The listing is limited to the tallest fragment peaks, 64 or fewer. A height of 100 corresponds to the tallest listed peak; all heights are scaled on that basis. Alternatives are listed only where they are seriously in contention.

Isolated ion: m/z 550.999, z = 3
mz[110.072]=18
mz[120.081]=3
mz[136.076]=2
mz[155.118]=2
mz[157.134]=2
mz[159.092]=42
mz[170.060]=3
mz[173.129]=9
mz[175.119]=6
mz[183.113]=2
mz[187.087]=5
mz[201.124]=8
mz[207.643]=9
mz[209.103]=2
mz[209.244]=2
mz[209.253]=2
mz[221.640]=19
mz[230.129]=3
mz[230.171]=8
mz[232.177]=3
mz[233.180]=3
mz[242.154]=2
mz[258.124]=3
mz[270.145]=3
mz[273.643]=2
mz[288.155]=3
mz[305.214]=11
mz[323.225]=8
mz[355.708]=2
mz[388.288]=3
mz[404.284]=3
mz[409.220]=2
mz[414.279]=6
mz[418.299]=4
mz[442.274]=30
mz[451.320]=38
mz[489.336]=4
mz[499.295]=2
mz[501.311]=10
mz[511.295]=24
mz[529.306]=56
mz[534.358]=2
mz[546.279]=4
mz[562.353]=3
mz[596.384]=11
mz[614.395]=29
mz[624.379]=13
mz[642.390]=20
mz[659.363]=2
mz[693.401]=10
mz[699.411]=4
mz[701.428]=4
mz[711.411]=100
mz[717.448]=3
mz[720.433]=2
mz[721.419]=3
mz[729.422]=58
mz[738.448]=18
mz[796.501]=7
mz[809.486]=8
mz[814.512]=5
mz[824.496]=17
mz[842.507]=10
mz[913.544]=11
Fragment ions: 451.320 -> y1, 738.448 -> y3, 809.486 -> y4, 442.274 -> b1, 221.640 -> b1 2+, 529.306 -> b2, 642.390 -> b3, 729.422 -> b4, 842.507 -> b5, 913.544 -> b6, 534.358 -> y2-H2O, 720.433 -> y3-H2O, 721.419 -> y3-NH3, 511.295 -> b2-H2O, 624.379 -> b3-H2O, 711.411 -> b4-H2O, 824.496 -> b5-H2O, 414.279 -> a1, 501.311 -> a2, 614.395 -> a3, 701.428 -> a4, 814.512 -> a5, 173.129 -> SI-CO internal, 183.113 -> SI-H2O internal, 201.124 -> SI internal, 230.129 -> AW-CO internal, 258.124 -> AW internal, 270.145 -> SIS-H2O internal, 288.155 -> SIS internal, 110.072 -> immonium H, 159.092 -> immonium W, 305.214 -> tag ion
Candidate sequences:
1. (tmtpro)-HSISLAWTK(tmtpro)	confident, 99%
PTMs: a TMTpro tag on the N-terminus and a TMTpro tag on K9 | Formula: C64[13C]14H125N15[15N]4O19 | Matched intensity: 82% | From protein: Titin (TTN, Q8WZ42) | Protein positions: 30283-30291 | Organism: Homo sapiens | Precursor neutral mass: 1649.975 Da

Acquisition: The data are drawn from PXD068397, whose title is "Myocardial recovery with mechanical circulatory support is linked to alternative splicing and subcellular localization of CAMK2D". The origin of the sample is Homo sapiens. Cleavage enzyme: trypsin. Measured on Q Exactive HF-X. The peak lists were processed by MaxQuant, which moves fragments of known charge to their 1+ m/z.